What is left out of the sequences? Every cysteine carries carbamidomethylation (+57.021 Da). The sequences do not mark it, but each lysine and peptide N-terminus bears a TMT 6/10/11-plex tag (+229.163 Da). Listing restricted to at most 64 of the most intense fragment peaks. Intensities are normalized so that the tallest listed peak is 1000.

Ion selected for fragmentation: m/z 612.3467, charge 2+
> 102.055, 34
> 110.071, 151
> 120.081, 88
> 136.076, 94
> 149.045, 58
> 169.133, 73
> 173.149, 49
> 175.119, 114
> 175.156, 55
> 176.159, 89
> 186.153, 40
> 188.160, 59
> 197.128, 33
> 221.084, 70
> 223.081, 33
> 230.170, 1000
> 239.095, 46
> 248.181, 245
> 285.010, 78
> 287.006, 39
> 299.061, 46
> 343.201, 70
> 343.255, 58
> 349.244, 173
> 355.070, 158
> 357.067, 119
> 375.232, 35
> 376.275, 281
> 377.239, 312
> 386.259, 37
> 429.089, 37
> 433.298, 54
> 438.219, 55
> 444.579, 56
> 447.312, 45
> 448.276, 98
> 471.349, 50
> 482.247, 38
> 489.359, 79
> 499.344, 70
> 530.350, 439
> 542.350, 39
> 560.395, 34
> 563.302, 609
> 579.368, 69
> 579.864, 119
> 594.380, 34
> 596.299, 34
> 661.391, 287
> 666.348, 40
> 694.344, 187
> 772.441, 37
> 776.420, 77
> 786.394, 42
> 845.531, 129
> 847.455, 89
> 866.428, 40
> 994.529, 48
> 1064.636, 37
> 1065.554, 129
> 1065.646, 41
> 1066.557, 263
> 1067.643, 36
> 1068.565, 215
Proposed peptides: {"FADMPGK": 0.99}
Molecular formula: C50[13C]8H92N10[15N]2O14S
Monoisotopic mass: 1222.6786 Da
Explained intensity: 51%
Bond coverage: 6 of 6
Source protein: WW domain-binding protein 11 (Wbp11, Q5PQQ2)
Organism: Rattus norvegicus
Marked peaks: y1 at 376.275; y2 at 433.298; y3 at 530.350; y4 at 661.391; y5 at 776.420; y6 at 847.455; b1 at 377.239; b2 at 448.276; b3 at 563.302; b4 at 694.344; a1 at 349.244; a4 at 666.348; F immonium at 120.081; tag ion at 230.170

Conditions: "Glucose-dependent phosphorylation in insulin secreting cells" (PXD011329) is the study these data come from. The sample analysed here came from Rattus norvegicus. Sample conditions: strain: INS-1E; material: cell lysate; medium: Krebs-Ringer bicarbonate HEPES buffer; multiplexed conditions: high glucose 16.7 mM and low glucose 2.5 mM at 5, 30 and 60 min. Proteins were cut into peptides with trypsin. The spectra were recorded on LTQ Orbitrap Elite.